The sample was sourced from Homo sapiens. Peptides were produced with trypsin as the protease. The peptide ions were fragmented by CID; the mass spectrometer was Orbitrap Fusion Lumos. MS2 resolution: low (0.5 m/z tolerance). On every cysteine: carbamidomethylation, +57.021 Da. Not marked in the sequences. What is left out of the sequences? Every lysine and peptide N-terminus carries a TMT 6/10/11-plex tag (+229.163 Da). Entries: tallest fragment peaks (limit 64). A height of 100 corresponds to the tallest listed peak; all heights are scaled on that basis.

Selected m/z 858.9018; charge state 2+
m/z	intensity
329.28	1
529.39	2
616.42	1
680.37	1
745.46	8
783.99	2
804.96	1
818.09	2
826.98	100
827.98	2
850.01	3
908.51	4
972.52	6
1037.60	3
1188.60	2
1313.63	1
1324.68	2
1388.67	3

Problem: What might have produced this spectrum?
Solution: VAETDYEM(+15.99)ETQR
Reliability: high

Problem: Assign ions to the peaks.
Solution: 329.28 b1, 529.39 b3, 680.37 y5, 745.46 b5, 850.01 prec-H2O²⁺, 908.51 b6, 972.52 y7, 1037.60 b7, 1313.63 b9, 1388.67 y11

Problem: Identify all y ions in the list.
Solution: y5, y7 and y11.